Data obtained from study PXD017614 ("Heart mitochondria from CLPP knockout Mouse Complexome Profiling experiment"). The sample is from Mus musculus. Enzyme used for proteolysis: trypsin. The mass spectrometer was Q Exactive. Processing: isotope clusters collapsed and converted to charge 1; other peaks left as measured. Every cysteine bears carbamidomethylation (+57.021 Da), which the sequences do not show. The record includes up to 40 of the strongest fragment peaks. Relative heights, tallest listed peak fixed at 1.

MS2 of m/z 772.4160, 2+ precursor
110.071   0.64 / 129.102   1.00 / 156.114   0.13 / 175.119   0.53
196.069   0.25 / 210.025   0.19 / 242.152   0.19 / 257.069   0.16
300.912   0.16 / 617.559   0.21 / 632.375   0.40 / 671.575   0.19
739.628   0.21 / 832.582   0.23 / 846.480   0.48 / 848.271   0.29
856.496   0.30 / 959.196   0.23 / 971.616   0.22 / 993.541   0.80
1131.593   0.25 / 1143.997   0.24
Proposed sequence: AGIATHFVDSEKLR
Certainty: high, 90%
Competing matches: none in contention
Mods: none; Elemental formula: C68H110N20O21; Monoisotopic mass: 1542.8154 Da; Precursor error: +1.3 ppm; Backbone bonds with an ion: 5 of 13; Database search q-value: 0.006; Taxon: Mus musculus; Precursor neutral mass: 1542.817 Da; Residues the ladder does not order: A1-I3, A4-H6, V8-D9, S10-L13
Peak identities: imm H at 110.071, y1 at 175.119, b3 at 242.152, y5 at 632.375, y7 at 846.480, y8 at 993.541